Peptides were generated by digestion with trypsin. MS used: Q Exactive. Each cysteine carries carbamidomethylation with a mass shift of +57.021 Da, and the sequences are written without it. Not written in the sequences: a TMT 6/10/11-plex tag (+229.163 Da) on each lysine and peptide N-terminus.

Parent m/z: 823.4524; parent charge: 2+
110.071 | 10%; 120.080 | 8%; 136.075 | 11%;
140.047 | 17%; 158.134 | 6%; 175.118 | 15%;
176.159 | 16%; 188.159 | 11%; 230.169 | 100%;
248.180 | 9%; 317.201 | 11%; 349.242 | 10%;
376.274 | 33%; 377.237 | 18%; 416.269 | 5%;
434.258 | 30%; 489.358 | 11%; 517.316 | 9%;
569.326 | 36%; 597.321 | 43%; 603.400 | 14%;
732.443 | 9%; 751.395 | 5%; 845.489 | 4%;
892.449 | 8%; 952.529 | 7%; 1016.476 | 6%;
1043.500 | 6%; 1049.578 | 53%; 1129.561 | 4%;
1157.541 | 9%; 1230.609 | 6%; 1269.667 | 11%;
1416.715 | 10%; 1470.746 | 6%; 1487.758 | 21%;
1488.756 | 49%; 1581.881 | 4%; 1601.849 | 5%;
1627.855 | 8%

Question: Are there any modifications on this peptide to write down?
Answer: The answer is no.

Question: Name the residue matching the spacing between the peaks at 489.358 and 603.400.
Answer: Observed 114.042, residue mass 114.043, matched to asparagine (N).

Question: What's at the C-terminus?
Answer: Residue: lysine (K).

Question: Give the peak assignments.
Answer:
376.274	y1
489.358	y2
603.400	y3
732.443	y4
952.529	y6
1049.578	y7
1269.667	y9
377.237	b1
434.258	b2
597.321	b3
751.395	b5
1043.500	b7
1157.541	b8
349.242	a1
569.326	a3
120.080	immonium F
136.075	immonium Y
230.169	cleaved tag

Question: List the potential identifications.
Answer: {"FGYPGYENLK": "confident, 99%"}

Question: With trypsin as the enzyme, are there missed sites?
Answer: Zero missed sites.